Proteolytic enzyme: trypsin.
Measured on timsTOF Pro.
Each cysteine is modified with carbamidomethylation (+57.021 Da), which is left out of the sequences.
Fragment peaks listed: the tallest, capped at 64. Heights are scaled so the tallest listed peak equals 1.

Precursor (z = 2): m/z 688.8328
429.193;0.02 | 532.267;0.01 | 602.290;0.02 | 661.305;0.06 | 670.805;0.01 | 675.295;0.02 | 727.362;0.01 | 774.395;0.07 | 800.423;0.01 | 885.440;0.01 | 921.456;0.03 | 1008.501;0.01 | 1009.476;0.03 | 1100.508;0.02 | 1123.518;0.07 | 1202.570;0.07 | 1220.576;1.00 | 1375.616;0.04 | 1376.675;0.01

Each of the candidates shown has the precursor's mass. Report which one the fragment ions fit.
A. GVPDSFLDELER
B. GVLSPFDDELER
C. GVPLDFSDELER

(A)

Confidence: very strong, 99%
Labelled peaks:
661.31: y5
774.40: y6
921.46: y7
1008.50: y8
1123.52: y9
1220.58: y10
1202.57: b11
602.29: y10-17^2
675.30: internal PDSFLD